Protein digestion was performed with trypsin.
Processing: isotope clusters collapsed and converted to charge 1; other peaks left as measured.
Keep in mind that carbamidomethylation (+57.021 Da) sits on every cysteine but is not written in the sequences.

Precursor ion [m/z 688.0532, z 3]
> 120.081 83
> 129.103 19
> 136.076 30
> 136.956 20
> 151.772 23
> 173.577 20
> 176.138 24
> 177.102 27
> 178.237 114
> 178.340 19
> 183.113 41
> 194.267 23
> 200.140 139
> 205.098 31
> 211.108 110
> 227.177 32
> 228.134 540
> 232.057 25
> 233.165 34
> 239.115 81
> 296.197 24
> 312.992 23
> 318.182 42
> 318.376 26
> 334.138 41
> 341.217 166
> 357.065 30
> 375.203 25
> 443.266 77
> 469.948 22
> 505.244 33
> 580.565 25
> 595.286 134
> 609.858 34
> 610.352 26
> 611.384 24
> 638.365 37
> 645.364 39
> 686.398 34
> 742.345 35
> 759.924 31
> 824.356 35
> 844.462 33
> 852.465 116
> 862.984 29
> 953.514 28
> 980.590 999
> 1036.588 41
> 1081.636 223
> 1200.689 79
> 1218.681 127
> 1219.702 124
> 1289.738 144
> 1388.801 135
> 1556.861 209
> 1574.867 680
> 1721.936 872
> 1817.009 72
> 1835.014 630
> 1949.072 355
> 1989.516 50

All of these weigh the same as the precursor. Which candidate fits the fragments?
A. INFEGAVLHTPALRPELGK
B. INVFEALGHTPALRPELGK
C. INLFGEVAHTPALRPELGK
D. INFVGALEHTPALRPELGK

It's C: INLFGEVAHTPALRPELGK. Matches (b and y ions) = 9 for A, 10 for B, 14 for C and 9 for D.

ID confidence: very high, 99%
Marked peaks: 120.081 = Imm-F, 129.103 = y1-H2O, 177.102 = int. FG-CO, 200.140 = a2, 205.098 = int. FG, 211.108 = b2-NH3, 228.134 = b2, 239.115 = int. HT, 318.182 = int. LFG, 334.138 = int. FGE, 341.217 = b3, 375.203 = int. NLF, 609.858 = y11^2, 645.364 = y12^2, 686.398 = y13-NH3^2, 844.462 = b8, 852.465 = y16-H2O^2, 980.590 = y9, 1081.636 = y10, 1200.689 = y11-H2O, 1218.681 = y11, 1289.738 = y12, 1388.801 = y13, 1556.861 = y15-H2O, 1574.867 = y15, 1721.936 = y16, 1817.009 = y17-H2O, 1835.014 = y17, 1949.072 = y18